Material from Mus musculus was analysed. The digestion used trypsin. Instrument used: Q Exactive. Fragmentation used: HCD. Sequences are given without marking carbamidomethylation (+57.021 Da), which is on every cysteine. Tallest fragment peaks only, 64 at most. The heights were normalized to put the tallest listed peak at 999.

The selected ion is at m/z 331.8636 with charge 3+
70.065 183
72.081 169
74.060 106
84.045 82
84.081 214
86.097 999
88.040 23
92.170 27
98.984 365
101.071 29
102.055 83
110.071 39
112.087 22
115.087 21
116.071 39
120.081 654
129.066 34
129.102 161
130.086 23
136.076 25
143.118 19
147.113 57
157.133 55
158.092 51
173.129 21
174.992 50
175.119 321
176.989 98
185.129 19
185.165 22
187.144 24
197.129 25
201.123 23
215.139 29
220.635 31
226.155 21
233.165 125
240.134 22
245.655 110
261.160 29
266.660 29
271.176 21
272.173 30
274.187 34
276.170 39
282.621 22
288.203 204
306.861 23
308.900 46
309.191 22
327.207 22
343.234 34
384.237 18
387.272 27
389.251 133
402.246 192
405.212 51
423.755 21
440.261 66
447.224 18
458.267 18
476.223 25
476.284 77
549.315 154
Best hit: FKELSTLR (confidence 90%)
Formula: C45H76N12O13; Calculated mass: 992.5655 Da; Mass error: +3.5 ppm; Intensity explained: 56%; Cleavages seen: 7 of 7; Observed mass: 992.569 Da; Order taken from the database: none
Explained peaks:
y1 175.119
y2 288.203
y3 389.251
y4 476.284
y5+++ 197.129
y7++ 423.755
b2 276.170
b3 405.212
y1-NH3 158.092
y2-NH3 271.176
y4-H2O 458.267
int. LS-CO 173.129
int. TL-CO 187.144
int. LS 201.123
int. TL 215.139
imm(T) 74.060
imm(E-H2O) 84.045
imm(K-NH3) 84.081
imm(L/I) 86.097
imm(E) 102.055
imm(R-NH3) 112.087
imm(F) 120.081